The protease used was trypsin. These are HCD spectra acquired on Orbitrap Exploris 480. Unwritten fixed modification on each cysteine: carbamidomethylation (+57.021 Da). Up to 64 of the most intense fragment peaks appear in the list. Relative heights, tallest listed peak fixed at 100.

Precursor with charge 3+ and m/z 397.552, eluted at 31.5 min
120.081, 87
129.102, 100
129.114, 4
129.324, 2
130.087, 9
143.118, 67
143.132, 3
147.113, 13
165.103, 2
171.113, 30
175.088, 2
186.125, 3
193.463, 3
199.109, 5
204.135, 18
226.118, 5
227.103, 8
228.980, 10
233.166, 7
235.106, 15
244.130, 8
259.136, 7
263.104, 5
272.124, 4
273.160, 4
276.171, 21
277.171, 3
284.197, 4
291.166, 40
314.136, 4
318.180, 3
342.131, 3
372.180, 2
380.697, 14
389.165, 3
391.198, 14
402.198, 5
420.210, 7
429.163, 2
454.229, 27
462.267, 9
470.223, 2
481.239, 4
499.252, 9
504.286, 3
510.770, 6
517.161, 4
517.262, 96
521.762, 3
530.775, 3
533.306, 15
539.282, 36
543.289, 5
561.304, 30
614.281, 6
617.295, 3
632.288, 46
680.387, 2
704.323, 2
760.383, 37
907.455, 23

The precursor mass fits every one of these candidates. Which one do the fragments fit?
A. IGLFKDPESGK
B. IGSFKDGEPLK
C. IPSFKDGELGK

Choice A, IGLFKDPESGK. The number of matched b and y ions is 15 for A, 5 for B and 3 for C.

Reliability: 99%
Ions assigned: {"y1-H2O": 129.102, "y5": 517.262, "imm F": 120.081, "a2": 143.118, "y6": 632.288, "y3": 291.166, "y7": 760.383, "y10^2+": 539.282, "b2": 171.113, "y8^2+": 454.229, "y8": 907.455, "internal FK": 276.171, "y2": 204.135, "y7^2+": 380.697, "internal FKD": 391.198, "y1": 147.113, "y5-H2O": 499.252, "y1-NH3": 130.087, "internal KD": 244.130, "internal PE": 227.103, "y5^2+": 259.136, "y4": 420.210, "y9^2+": 510.770, "y6-H2O": 614.281, "y4-H2O": 402.198, "internal PE-CO": 199.109, "internal PES": 314.136, "b3": 284.197, "internal GLF": 318.180, "y2-H2O": 186.125, "internal DPE": 342.131, "y10-NH3^2+": 530.775, "internal KDPE": 470.223, "internal DPES": 429.163, "y7-NH3^2+": 372.180}